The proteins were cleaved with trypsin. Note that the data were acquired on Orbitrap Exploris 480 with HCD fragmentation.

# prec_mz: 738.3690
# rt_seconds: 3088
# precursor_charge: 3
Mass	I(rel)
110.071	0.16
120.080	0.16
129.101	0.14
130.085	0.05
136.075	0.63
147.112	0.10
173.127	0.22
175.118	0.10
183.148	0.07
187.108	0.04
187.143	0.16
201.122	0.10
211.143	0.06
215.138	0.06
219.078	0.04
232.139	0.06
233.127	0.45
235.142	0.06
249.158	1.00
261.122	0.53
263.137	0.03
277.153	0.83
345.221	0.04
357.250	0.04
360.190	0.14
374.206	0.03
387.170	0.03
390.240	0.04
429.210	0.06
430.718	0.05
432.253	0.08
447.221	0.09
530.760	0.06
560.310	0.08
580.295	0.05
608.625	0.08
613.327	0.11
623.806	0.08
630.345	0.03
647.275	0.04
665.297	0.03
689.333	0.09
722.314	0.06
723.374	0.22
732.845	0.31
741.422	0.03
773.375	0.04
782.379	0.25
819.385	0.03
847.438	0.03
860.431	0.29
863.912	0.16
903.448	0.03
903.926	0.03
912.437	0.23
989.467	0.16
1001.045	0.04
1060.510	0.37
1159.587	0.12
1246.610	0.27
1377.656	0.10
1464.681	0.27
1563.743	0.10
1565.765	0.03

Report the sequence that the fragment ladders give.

Neutral mass 2212.085 Da (precursor m/z 738.3690, 3+).

The y series is read from the C-terminus and starts from water plus a proton (19.018):
y1 175.118: +156.100 = R
y2 232.139: +57.021 = G
y3 345.221: +113.082 = L/I
y4 432.253: +87.032 = S
y5 560.310: +128.057 = Q
y6 723.374: +163.064 = Y
y7 860.431: +137.057 = H
y8 989.467: +129.036 = E
y9 1060.510: +71.043 = A
y10 1159.587: +99.077 = V
y11 1246.610: +87.023 = S
y12 1377.656: +131.046 = M
y13 1464.681: +87.025 = S
y14 1563.743: +99.062 = V
From the last y ion to the whole peptide (MH+): 649.35 = a gap, not read here

Here is the b series, read from the N-terminus and starting from a proton (1.007):
b2 277.153: +276.146 = a mass that would fit L/I + Y
b3 390.240: +113.087 = L/I

Across the two ladders, b 390.240 to the complement of y 1563.743: 260.12 = a mass that would fit L/I + M(+15.99), or P + Y

Partial sequence: [276.146]L[260.12]VSMSVAEHYQSLGR. Any L could be I.

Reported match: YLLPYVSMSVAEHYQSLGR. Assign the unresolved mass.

276.146 Da is YL, whose residues add up to 276.147.
260.12 Da is PY, whose residues add up to 260.116.
Peptide mass: 2212.099 Da (calculated).

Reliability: confident, 99%
What each peak is:
  249.158 a(2)
  277.153 b(2)
  136.075 imm Y
  261.122 int PY
  233.127 int PY-CO
  1060.510 y(9)
  732.845 y(13)(2+)
  860.431 y(7)
  1464.681 y(13)
  1246.610 y(11)
  782.379 y(14)(2+)
  912.437 y(16)(2+)
  173.127 int SL-CO
  723.374 y(6)
  863.912 y(15)(2+)
  110.071 imm H
  989.467 y(8)
  360.190 int PYV
  1159.587 y(10)
  201.122 int SL
  1563.743 y(14)
  1377.656 y(12)
  175.118 y(1)
  447.221 int PYVS
  689.333 y(12)(2+)
  623.806 y(11)(2+)
  560.310 y(5)
  608.625 y(16)(3+)
  432.253 y(4)
  183.148 int LP-CO
  232.139 y(2)
  530.760 y(9)(2+)
  211.143 int LP
  235.142 int YV-CO
  580.295 y(10)(2+)
  430.718 y(7)(2+)
  773.375 y(14)-H2O(2+)
  219.078 int SM
  390.240 b(3)
  187.108 int VS
  345.221 y(3)
  263.137 int YV
  374.206 int LPY
  903.926 y(16)-NH3(2+)
  665.297 int PYVSMS